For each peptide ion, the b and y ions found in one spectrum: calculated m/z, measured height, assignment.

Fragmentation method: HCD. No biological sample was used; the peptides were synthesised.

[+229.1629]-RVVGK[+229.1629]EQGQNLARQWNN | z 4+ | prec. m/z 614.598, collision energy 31
m/z 133.061 intensity 47 label y1+
m/z 193.639 intensity 3 label b1++
m/z 247.104 intensity 18 label y2+
m/z 292.708 intensity 2 label b3++
m/z 333.567 intensity 2 label b5+++
m/z 376.582 intensity 36 label b6+++
m/z 419.268 intensity 11 label b7+++
m/z 433.183 intensity 4 label y3+
m/z 438.275 intensity 12 label b8+++
m/z 480.961 intensity 74 label b9+++
m/z 518.975 intensity 99 label b10+++
m/z 556.670 intensity 82 label b11+++
m/z 564.369 intensity 6 label b6++
m/z 580.349 intensity 32 label b12+++
m/z 632.383 intensity 27 label b13+++
m/z 656.909 intensity 10 label b8++
m/z 675.069 intensity 34 label b14+++
m/z 717.343 intensity 12 label y5+
m/z 720.938 intensity 14 label b9++
m/z 737.095 intensity 48 label b15+++
m/z 775.110 intensity 100 label b16+++
m/z 777.959 intensity 21 label b10++
m/z 788.380 intensity 37 label y6+
m/z 901.464 intensity 8 label y7+
m/z 1015.507 intensity 10 label y8+

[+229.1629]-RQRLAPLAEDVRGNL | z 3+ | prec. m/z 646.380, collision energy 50
m/z 132.102 intensity 8 label y1+
m/z 193.639 intensity 5 label b1++
m/z 246.145 intensity 5 label y2+
m/z 335.719 intensity 22 label b3++
m/z 386.271 intensity 29 label b1+
m/z 392.261 intensity 5 label b4++
m/z 427.780 intensity 7 label b5++
m/z 459.267 intensity 40 label y4+
m/z 476.306 intensity 10 label b6++
m/z 514.330 intensity 30 label b2+
m/z 532.848 intensity 12 label b7++
m/z 558.336 intensity 100 label y5+
m/z 568.367 intensity 14 label b8++
m/z 632.888 intensity 10 label b9++
m/z 670.431 intensity 5 label b3+
m/z 673.363 intensity 9 label y6+
m/z 690.401 intensity 35 label b10++
m/z 802.405 intensity 7 label y7+
m/z 873.442 intensity 15 label y8+
m/z 1083.579 intensity 6 label y10+

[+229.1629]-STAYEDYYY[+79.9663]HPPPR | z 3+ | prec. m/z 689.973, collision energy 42
m/z 175.119 intensity 29 label y1+
m/z 233.642 intensity 5 label y4++
m/z 272.172 intensity 19 label y2+
m/z 302.172 intensity 2 label y5++
m/z 317.202 intensity 11 label b1+
m/z 369.224 intensity 39 label y3+
m/z 418.250 intensity 14 label b2+
m/z 423.687 intensity 3 label y6++
m/z 466.277 intensity 100 label y4+
m/z 489.287 intensity 44 label b3+
m/z 603.336 intensity 10 label y5+
m/z 652.350 intensity 22 label b4+
m/z 781.393 intensity 11 label b5+
m/z 846.366 intensity 4 label y6+
m/z 896.420 intensity 58 label b6+
m/z 1009.429 intensity 4 label y7+
m/z 1059.483 intensity 15 label b7+
m/z 1222.547 intensity 4 label b8+

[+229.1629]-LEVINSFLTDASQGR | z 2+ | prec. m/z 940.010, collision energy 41
m/z 175.119 intensity 19 label y1+
m/z 232.140 intensity 7 label y2+
m/z 343.254 intensity 35 label b1+
m/z 360.199 intensity 5 label y3+
m/z 447.231 intensity 8 label y4+
m/z 472.297 intensity 100 label b2+
m/z 518.268 intensity 99 label y5+
m/z 571.365 intensity 50 label b3+
m/z 633.295 intensity 7 label y6+
m/z 684.449 intensity 24 label b4+
m/z 734.343 intensity 6 label y7+
m/z 798.492 intensity 17 label b5+
m/z 847.427 intensity 5 label y8+
m/z 885.524 intensity 17 label b6+
m/z 994.495 intensity 5 label y9+
m/z 1032.593 intensity 8 label b7+
m/z 1081.527 intensity 8 label y10+
m/z 1145.677 intensity 3 label b8+
m/z 1195.570 intensity 11 label y11+
m/z 1308.654 intensity 8 label y12+
m/z 1361.751 intensity 3 label b10+
m/z 1407.723 intensity 6 label y13+
m/z 1536.765 intensity 5 label y14+

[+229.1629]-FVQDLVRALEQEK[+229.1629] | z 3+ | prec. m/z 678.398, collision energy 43
m/z 376.276 intensity 60 label y1+
m/z 377.239 intensity 66 label b1+
m/z 476.307 intensity 35 label b2+
m/z 505.318 intensity 29 label y2+
m/z 544.327 intensity 17 label b7++
m/z 551.825 intensity 5 label y7++
m/z 579.845 intensity 5 label b8++
m/z 601.359 intensity 5 label y8++
m/z 604.366 intensity 18 label b3+
m/z 633.377 intensity 32 label y3+
m/z 636.387 intensity 4 label b9++
m/z 657.901 intensity 70 label y9++
m/z 700.909 intensity 10 label b10++
m/z 715.414 intensity 5 label y10++
m/z 719.393 intensity 100 label b4+
m/z 762.419 intensity 23 label y4+
m/z 764.938 intensity 4 label b11++
m/z 779.444 intensity 10 label y11++
m/z 828.978 intensity 15 label y12++
m/z 832.477 intensity 29 label b5+
m/z 875.504 intensity 13 label y5+
m/z 931.545 intensity 16 label b6+
m/z 946.541 intensity 15 label y6+
m/z 1087.646 intensity 2 label b7+
m/z 1158.683 intensity 7 label b8+

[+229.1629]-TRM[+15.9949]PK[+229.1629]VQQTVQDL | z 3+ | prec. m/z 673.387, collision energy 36
m/z 132.102 intensity 100 label y1+
m/z 244.163 intensity 33 label b2++
m/z 247.129 intensity 100 label y2+
m/z 317.681 intensity 8 label b3++
m/z 331.218 intensity 8 label b1+
m/z 375.187 intensity 50 label y3+
m/z 487.319 intensity 8 label b2+
m/z 594.370 intensity 17 label b6++
m/z 658.400 intensity 17 label b7++
m/z 722.429 intensity 33 label b8++
m/z 772.953 intensity 67 label b9++
m/z 822.487 intensity 25 label b10++
m/z 886.516 intensity 17 label b11++
m/z 944.030 intensity 8 label b12++

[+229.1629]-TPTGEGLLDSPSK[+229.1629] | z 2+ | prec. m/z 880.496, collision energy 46
m/z 331.218 intensity 100 label b1+
m/z 376.276 intensity 58 label y1+
m/z 428.271 intensity 2 label b2+
m/z 463.308 intensity 22 label y2+
m/z 529.318 intensity 11 label b3+
m/z 560.361 intensity 66 label y3+
m/z 586.340 intensity 9 label b4+
m/z 647.393 intensity 61 label y4+
m/z 715.382 intensity 19 label b5+
m/z 762.419 intensity 12 label y5+
m/z 772.404 intensity 27 label b6+
m/z 875.504 intensity 6 label y6+
m/z 885.488 intensity 8 label b7+
m/z 998.572 intensity 2 label b8+
m/z 1045.609 intensity 2 label y8+
m/z 1113.599 intensity 4 label b9+

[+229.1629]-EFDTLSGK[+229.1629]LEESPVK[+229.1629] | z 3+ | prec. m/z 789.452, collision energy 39
m/z 330.218 intensity 1 label y4++
m/z 359.213 intensity 56 label b1+
m/z 376.276 intensity 82 label y1+
m/z 475.344 intensity 10 label y2+
m/z 506.281 intensity 16 label b2+
m/z 572.397 intensity 63 label y3+
m/z 621.308 intensity 100 label b3+
m/z 659.429 intensity 39 label y4+
m/z 668.879 intensity 19 label b8++
m/z 722.356 intensity 37 label b4+
m/z 722.942 intensity 6 label y9++
m/z 725.421 intensity 8 label b9++
m/z 766.458 intensity 6 label y10++
m/z 788.472 intensity 17 label y5+
m/z 789.943 intensity 20 label b10++
m/z 823.000 intensity 3 label y11++
m/z 835.440 intensity 22 label b5+
m/z 854.464 intensity 11 label b11++
m/z 897.980 intensity 7 label b12++
m/z 917.514 intensity 17 label y6+
m/z 922.472 intensity 14 label b6+
m/z 931.038 intensity 3 label y13++
m/z 946.506 intensity 2 label b13++
m/z 979.493 intensity 10 label b7+
m/z 996.041 intensity 2 label b14++
m/z 1004.572 intensity 5 label y14++
m/z 1030.598 intensity 13 label y7+
m/z 1336.751 intensity 2 label b8+
m/z 1444.878 intensity 2 label y9+
m/z 1449.835 intensity 1 label b9+
m/z 1578.878 intensity 2 label b10+